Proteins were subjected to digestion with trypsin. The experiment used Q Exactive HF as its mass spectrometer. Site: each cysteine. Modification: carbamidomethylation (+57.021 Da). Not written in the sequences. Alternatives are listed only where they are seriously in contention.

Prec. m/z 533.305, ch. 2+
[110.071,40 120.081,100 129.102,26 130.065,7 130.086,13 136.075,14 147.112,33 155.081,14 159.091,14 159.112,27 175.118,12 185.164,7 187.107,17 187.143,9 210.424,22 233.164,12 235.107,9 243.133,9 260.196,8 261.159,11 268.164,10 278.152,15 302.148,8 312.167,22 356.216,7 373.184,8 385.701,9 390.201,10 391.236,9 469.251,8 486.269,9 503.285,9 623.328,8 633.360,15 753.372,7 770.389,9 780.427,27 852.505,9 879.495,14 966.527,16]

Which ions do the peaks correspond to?
147.11,y1 +K
278.15,y2 +M
391.24,y3 +L
633.36,y5 +LE
780.43,y6 +F
879.50,y7 +V
966.53,y8 +S
187.11,b2 +VS
129.10,y1-H2O
130.09,y1-NH3
268.16,b3-H2O
159.11,a2
233.16,int(FL-CO)
243.13,int(LE)
261.16,int(FL)
356.22,int(LEL)
390.20,int(FLE)
503.29,int(FLEL)
120.08,Imm-F

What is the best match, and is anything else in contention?
VSVFLELMK
Match confidence: 99%